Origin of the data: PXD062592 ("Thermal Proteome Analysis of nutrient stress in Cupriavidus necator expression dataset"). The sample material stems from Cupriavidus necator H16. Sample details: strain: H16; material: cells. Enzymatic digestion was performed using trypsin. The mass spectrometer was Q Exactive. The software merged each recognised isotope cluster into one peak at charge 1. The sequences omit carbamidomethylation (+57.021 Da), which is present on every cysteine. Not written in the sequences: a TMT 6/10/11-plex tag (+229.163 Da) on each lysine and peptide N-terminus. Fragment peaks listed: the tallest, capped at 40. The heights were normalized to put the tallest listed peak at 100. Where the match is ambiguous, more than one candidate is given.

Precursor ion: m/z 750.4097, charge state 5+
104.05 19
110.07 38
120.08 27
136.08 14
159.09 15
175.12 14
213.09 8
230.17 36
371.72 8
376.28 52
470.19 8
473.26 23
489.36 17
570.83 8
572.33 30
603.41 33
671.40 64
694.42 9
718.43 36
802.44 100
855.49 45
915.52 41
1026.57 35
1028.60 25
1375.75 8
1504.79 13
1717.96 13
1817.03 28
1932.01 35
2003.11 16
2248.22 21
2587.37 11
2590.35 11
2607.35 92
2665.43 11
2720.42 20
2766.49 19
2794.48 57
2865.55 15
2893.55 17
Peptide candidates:
  GADVVMILLPDEQIADVYKNEVHDNIK plus a sodium ion in place of a proton (+21.982 Da), site not determined [high, 90%]
Peak identities: 376.28 is y1 | 489.36 is y2 | 603.41 is y3 | 718.43 is y4 | 855.49 is y5 | 1717.96 is y10 | 1817.03 is y11 | 2003.11 is y13 | 2607.35 is y18 | 2720.42 is y19 | 473.26 is b3 | 572.33 is b4 | 671.40 is b5 | 802.44 is b6 | 915.52 is b7 | 1028.60 is b8 | 1375.75 is b11 | 1504.79 is b12 | 1932.01 is b16 | 2665.43 is b20 | 2794.48 is b21 | 2893.55 is b22 | 2590.35 is y18-NH3 | 2766.49 is a21 | 2865.55 is a22 | 104.05 is imm(M) | 110.07 is imm(H) | 136.08 is imm(Y) | 230.17 is whole tag